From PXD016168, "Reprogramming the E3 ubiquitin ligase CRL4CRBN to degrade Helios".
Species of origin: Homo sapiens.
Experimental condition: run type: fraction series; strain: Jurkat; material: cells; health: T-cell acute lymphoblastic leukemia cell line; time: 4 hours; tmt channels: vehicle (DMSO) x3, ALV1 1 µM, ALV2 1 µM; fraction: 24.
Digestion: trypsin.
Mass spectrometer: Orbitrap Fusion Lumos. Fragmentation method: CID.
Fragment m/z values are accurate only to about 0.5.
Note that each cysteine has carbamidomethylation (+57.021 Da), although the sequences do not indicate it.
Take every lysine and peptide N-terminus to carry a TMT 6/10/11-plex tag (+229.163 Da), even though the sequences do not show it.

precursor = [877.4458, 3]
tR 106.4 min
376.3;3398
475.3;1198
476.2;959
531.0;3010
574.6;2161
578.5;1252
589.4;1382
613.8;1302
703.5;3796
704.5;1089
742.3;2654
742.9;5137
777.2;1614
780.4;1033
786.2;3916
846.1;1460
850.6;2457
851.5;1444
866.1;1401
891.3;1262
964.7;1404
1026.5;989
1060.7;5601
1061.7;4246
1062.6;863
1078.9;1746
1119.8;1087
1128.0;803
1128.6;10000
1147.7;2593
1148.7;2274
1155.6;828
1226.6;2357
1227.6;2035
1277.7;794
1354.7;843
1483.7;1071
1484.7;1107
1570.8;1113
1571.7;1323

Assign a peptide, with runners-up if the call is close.
QSSM[+15.9949]TVM[+15.9949]EAQESPLFNNVK
Reliability: 0.99

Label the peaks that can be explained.
376.3 y(1) | 475.3 y(2) | 531.0 y(7)(2+) | 574.6 y(8)(2+) | 578.5 b(8)(2+) | 589.4 y(3) | 613.8 b(9)(2+) | 703.5 y(4) | 704.5 y(4) iso1 | 742.3 b(11)(2+) | 777.2 b(12)-H2O(2+) | 780.4 b(5) | 786.2 b(12)(2+) | 850.6 y(5) | 851.5 y(5) iso1 | 891.3 b(14)(2+) | 964.7 b(15)(2+) | 1026.5 b(7) | 1060.7 y(7) | 1061.7 y(7) iso1 | 1078.9 b(17)(2+) | 1147.7 y(8) | 1148.7 y(8) iso1 | 1155.6 b(8) | 1226.6 b(9) | 1227.6 b(9) iso1 | 1354.7 b(10) | 1483.7 b(11) | 1484.7 b(11) iso1 | 1570.8 b(12) | 1571.7 b(12) iso1

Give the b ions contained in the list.
b5, b7, b8, b9, b10, b11, b12, b14, b15 and b17.

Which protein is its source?
Vacuolar protein-sorting-associated protein 25 (VPS25, Q9BRG1), residues 46 to 64.

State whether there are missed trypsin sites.
Missed sites: 0.

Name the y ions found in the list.
y1, y2, y3, y4, y5, y7 and y8.